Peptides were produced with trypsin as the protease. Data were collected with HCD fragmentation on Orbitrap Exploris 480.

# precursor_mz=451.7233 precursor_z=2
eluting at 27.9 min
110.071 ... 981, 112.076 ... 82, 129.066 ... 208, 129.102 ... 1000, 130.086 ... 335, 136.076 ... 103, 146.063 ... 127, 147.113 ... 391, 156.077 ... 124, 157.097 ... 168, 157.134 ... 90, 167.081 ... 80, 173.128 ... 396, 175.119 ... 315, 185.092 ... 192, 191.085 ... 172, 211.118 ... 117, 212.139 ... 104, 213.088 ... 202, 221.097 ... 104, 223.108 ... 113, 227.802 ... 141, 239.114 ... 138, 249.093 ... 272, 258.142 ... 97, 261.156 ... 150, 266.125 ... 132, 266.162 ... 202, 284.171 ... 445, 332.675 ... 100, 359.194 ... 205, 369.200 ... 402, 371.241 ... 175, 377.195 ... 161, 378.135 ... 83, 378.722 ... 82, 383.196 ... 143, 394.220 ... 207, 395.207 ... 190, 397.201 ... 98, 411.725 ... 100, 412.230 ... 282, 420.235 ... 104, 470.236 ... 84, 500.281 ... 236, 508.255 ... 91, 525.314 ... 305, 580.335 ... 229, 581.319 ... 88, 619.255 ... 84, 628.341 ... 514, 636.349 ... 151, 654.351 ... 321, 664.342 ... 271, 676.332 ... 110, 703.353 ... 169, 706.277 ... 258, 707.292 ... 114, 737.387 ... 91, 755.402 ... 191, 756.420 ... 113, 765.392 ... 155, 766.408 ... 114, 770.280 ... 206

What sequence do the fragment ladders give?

The precursor at m/z 451.7233, charge 2+, has a neutral mass of 901.432 Da.

With water plus a proton (19.018) as the starting point, the y ladder from the C-terminus reads:
y1 147.113: +128.095 = K
y2 284.171: +137.058 = H
y3 412.230: +128.059 = Q
y4 525.314: +113.084 = L/I
y5 654.351: +129.037 = E
y6 755.402: +101.051 = T
Delta (MH+ - last y): 147.04 = M(+15.99)

Take a proton (1.007) as the start and read the b series from the N-terminus:
b2 249.093: +248.086 = a gap that fits M(+15.99) + T (order open)
b3 378.135: +129.042 = E

The match is M[Oxidation]TEIQHK (calculated mass 901.433 Da). The steps do not tell L from I, so the letters chosen there are not shown by the ladders.

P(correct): 0.99
Marked peaks: 147.113 (y1) | 284.171 (y2) | 412.230 (y3) | 525.314 (y4) | 654.351 (y5) | 755.402 (y6) | 249.093 (b2) | 378.135 (b3) | 129.102 (y1-H2O) | 130.086 (y1-NH3) | 266.162 (y2-H2O) | 394.220 (y3-H2O) | 395.207 (y3-NH3) | 636.349 (y5-H2O) | 737.387 (y6-H2O) | 369.200 (y6-H2O^2) | 185.092 (b2-CH4SO) | 221.097 (a2) | 508.255 (internal EIQH) | 110.071 (imm(H))